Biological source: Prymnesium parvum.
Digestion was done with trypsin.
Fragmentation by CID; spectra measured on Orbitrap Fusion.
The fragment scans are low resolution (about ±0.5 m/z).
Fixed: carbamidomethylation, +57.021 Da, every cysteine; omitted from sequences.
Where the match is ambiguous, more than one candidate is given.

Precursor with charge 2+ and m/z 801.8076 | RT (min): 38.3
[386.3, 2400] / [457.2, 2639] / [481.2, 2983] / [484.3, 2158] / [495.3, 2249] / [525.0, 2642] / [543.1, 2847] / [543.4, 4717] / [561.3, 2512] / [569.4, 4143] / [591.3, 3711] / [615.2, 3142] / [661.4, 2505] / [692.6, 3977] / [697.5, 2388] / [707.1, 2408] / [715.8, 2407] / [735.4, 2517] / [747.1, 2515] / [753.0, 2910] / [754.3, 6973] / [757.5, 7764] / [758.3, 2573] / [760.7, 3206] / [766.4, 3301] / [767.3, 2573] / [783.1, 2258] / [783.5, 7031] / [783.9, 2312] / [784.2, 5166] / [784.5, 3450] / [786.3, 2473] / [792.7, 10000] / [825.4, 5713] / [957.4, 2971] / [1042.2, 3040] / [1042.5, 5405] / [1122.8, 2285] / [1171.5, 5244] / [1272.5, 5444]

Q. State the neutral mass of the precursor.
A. 1601.601 Da, which is the difference m/z − 1.00728 multiplied by 2.

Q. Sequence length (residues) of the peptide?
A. 15 amino acid residues.

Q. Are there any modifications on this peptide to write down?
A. No, none to report.

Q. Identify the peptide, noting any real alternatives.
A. GDSATEGCASWCSSK, 99%

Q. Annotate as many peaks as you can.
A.
481.2 → y4
484.3 → y8-H2O^2+
561.3 → b6
715.8 → y13^2+
754.3 → y6
792.7 → precursor-H2O^2+
825.4 → y7
1042.5 → y9
1171.5 → y10
1272.5 → y11

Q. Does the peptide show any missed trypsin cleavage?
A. None were missed.

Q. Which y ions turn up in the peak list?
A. y4, y6, y7, y9, y10, y11 and y13.

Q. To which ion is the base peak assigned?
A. m/z 792.7 represents precursor-H2O^2+, namely the whole peptide after loss of water.